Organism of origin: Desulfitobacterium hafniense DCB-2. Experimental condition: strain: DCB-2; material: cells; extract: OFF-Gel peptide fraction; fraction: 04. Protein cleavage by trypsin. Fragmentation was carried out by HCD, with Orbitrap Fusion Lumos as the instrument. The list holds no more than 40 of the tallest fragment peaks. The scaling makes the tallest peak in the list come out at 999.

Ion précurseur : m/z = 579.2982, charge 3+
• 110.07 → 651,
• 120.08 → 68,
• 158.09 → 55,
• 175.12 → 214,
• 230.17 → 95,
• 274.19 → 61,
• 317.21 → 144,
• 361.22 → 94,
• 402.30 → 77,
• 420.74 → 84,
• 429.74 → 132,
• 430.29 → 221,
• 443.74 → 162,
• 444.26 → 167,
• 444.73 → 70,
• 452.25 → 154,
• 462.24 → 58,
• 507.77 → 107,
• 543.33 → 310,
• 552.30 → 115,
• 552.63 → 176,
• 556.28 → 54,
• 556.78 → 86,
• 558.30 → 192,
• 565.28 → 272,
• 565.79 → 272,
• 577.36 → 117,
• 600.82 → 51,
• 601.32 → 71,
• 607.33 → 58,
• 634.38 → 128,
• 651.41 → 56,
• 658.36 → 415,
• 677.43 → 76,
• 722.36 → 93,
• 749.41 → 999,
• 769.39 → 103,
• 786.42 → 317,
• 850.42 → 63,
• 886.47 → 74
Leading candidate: [TMT6plex]-SIFGDHQDVM[Oxidation]SVR
Reliability: almost certain, 99%
Modifications: a TMT 6/10/11-plex tag on the N-terminus and oxidation on M10
Precursor mass error: +9.5 ppm
Taxon: Desulfitobacterium hafniense
Peptide ends: one end was not made by the enzyme
Residues whose order the peaks leave open: V9-M10
Fragment matches: 110.07 -> Imm-H | 120.08 -> Imm-F | 158.09 -> y1-NH3 | 175.12 -> y1 | 230.17 -> whole tag | 274.19 -> y2 | 317.21 -> b1 | 361.22 -> y3 | 402.30 -> a2 | 430.29 -> b2 | 443.74 -> b6(2+) | 444.26 -> y4-CH4SO | 507.77 -> b7(2+) | 543.33 -> y5-CH4SO | 556.28 -> b8-H2O(2+) | 556.78 -> b8-NH3(2+) | 565.28 -> b8(2+) | 565.79 -> b8(2+)+i | 577.36 -> b3 | 607.33 -> y5 | 634.38 -> b4 | 658.36 -> y6-CH4SO | 722.36 -> y6 | 749.41 -> b5 | 786.42 -> y7-CH4SO | 850.42 -> y7 | 886.47 -> b6